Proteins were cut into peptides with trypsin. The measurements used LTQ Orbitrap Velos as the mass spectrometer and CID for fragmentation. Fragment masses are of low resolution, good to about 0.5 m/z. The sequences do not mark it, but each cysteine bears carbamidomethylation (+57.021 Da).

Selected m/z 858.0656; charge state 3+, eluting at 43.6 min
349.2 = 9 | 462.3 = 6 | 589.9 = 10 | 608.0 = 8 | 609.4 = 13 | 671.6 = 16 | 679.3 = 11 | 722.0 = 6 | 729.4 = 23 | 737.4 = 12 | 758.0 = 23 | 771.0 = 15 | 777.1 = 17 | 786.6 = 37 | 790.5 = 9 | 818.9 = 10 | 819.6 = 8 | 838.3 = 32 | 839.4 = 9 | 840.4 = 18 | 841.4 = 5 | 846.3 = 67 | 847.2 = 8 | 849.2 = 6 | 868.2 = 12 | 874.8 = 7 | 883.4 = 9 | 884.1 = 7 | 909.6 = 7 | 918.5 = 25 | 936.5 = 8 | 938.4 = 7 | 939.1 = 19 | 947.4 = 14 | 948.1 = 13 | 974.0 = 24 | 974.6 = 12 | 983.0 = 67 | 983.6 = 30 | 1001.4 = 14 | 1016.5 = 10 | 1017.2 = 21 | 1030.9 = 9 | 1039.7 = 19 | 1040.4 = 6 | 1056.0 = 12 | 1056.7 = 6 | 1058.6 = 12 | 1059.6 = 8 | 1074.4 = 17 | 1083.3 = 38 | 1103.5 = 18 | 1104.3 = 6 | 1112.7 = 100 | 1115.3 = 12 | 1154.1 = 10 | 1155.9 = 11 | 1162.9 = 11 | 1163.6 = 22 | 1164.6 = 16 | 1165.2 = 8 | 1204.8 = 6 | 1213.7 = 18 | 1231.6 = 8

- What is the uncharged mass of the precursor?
  2571.175 Da, i.e. (m/z − 1.00728) × 3.

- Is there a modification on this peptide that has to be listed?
  No, there is none to report.

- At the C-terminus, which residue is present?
  Lysine, symbol K.

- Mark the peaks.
  349.2 is y3 | 462.3 is y4 | 609.4 is y5 | 671.6 is y12++ | 679.3 is b6 | 722.0 is y13++ | 729.4 is b13++ | 737.4 is y6 | 758.0 is b14++ | 786.6 is b15++ | 790.5 is y14++ | 818.9 is y15++ | 838.3 is y7 | 839.4 is y7 isotope | 868.2 is b16++ | 883.4 is y16++ | 909.6 is b17-H2O++ | 918.5 is b17++ | 936.5 is b8 | 938.4 is y17-H2O++ | 947.4 is y17++ | 1001.4 is y8 | 1039.7 is y19++ | 1040.4 is y9-H2O | 1056.0 is b19++ | 1058.6 is y9 | 1059.6 is y9 isotope | 1083.3 is y20++ | 1103.5 is b20-H2O++ | 1112.7 is b20++ | 1154.1 is b21-H2O++ | 1162.9 is b21++ | 1204.8 is b22-H2O++ | 1213.7 is b22++ | 1231.6 is b11

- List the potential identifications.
  DEYSLAQEGHTPEGGYTQFLTTK - 99%

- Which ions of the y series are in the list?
  y3, y4, y5, y6, y7, y8, y9, y12, y13, y14, y15, y16, y17, y19 and y20.

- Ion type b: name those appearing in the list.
  b6, b8, b11, b13, b14, b15, b16, b17, b19, b20, b21 and b22.

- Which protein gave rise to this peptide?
  Amidase domain-containing protein (BN1708_009017, A0A0G4KEU3), residues 294 to 316 (other genes whose proteins hold it: 4).

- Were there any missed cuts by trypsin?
  It has none.